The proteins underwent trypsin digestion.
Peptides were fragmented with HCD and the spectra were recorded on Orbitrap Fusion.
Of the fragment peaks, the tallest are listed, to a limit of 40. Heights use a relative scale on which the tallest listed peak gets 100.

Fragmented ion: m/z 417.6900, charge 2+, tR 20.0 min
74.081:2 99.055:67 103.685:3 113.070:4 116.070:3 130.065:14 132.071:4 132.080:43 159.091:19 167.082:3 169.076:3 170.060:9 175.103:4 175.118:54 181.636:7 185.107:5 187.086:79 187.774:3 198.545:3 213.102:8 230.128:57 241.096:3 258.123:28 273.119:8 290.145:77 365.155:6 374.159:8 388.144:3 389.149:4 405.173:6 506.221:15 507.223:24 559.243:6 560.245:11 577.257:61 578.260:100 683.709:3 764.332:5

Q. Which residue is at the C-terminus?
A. R = arginine.

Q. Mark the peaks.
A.
175.118  y1 +R
290.145  y2 +D
405.173  y3 +D
506.221  y4 +T
577.257  y5 +A
258.123  b2 +AW
273.119  y2-NH3
388.144  y3-NH3
559.243  y5-H2O
230.128  a2
159.091  imm W

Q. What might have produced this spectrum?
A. {"AWATDDR": "confident"}

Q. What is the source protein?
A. Glycine-rich RNA-binding protein 7 (RBG7, Q03250), residues 16 to 22 (not unique: other genes encoding it, 4).

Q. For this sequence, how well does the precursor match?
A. Computed m/z 417.6907, giving -1.6 ppm error.

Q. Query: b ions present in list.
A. b2.